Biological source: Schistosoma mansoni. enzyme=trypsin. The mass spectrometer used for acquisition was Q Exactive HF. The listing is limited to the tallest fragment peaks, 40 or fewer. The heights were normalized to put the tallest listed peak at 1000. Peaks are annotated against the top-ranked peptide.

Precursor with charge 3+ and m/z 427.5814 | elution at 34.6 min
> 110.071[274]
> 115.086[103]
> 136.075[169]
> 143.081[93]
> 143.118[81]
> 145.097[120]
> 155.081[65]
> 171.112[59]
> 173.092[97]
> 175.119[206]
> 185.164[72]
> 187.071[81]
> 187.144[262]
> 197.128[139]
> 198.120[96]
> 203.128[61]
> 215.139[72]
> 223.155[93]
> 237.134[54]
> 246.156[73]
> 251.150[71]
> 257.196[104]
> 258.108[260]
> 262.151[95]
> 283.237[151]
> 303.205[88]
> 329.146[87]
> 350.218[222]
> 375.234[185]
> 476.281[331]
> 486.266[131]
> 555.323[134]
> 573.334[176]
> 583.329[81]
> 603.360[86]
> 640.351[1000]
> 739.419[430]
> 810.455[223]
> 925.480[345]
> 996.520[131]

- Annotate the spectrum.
  imm(H) (110.071); y1 (175.119); a2 (185.164); y2 (262.151); b3 (350.218); y3 (375.234); y4 (476.281); y5-18 (555.323); y5 (573.334); b6-18 (603.360)

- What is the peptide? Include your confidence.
  #1 IVHIGTSPTISR (confidence 99%)
Apparently also in the isolation window: LTAADAVGSHIAR, 3+, precursor 427.90. Ions: b2 (215.139); y2 (246.156); y5 (583.329); y6 (640.351); y7 (739.419); y8 (810.455); y9 (925.480); y10 (996.520)